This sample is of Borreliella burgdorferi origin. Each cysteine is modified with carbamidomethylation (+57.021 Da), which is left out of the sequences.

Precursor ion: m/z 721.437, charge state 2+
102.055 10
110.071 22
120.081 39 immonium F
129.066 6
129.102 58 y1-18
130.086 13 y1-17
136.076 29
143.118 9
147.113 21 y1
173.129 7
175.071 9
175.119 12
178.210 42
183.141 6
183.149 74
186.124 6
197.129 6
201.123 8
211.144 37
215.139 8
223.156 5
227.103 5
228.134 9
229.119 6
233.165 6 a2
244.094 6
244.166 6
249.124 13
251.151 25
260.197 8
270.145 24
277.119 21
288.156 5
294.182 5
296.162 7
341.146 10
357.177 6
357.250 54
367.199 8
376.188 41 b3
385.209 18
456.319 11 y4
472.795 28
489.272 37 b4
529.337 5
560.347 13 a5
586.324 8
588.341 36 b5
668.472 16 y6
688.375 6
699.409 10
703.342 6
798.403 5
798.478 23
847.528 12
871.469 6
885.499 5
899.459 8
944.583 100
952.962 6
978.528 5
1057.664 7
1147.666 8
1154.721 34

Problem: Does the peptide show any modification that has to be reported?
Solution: Yes. Mods: deamidation on N3.

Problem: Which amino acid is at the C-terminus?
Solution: Residue: lysine (K).

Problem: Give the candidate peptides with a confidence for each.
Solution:
1. FLN[Deamidated]LVWVIPIVK - probable, 90%

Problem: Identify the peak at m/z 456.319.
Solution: m/z 456.319 is labelled y4, which refers to the last 4 residues (PIVK), charge 1+.

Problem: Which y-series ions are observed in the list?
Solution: y1, y4 and y6.

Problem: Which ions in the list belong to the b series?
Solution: b3, b4 and b5.